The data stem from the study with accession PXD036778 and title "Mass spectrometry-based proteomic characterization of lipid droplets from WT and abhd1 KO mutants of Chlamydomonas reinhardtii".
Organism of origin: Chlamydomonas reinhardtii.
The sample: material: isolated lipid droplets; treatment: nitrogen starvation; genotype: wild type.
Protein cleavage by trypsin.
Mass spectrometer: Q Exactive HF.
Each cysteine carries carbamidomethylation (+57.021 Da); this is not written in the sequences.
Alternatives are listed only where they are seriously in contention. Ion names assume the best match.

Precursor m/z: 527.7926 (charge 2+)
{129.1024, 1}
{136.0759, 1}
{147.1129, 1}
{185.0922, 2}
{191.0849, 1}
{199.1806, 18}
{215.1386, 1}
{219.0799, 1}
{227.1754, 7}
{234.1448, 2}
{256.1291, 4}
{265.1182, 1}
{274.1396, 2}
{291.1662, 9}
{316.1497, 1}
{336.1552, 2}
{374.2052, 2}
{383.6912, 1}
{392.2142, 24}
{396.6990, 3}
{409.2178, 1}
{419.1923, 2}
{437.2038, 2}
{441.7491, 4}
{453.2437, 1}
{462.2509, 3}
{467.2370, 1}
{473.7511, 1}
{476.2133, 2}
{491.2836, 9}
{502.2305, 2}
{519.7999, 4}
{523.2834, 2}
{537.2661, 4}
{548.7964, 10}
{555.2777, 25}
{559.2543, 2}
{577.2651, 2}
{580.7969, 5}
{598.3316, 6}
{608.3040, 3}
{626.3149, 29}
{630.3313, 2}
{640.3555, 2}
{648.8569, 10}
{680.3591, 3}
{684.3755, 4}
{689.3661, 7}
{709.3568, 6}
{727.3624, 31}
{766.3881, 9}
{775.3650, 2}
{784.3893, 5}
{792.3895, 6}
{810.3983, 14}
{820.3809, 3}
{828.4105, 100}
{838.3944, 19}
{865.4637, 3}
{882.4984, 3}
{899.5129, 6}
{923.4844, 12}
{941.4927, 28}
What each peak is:
y(1): 147.1129
y(2): 234.1448
y(3): 291.1662
y(4): 392.2142
y(5): 555.2777
y(6): 626.3149
y(7): 727.3624
y(8): 828.4105
y(9): 941.4927
b(2): 227.1754
y(1)-H2O: 129.1024
y(3)-NH3: 274.1396
y(4)-H2O: 374.2052
y(5)-H2O: 537.2661
y(6)-H2O: 608.3040
y(7)-H2O: 709.3568
y(8)-H2O: 810.3983
y(9)-H2O: 923.4844
a(2): 199.1806
int LT: 215.1386
int YT: 265.1182
int TAY: 336.1552
int TTAY: 437.2038
immonium Y: 136.0759
Interpretation: ILTTAYTGSK
Est. probability: 0.99
PTMs: none
Mass error: +0.0 ppm
Source protein: Uncharacterized protein (CHLRE_09g398700v5, A0A2K3DCZ6)
Protein positions: 321-330
Protein's organism: Chlamydomonas reinhardtii
Order not shown by the fragments: none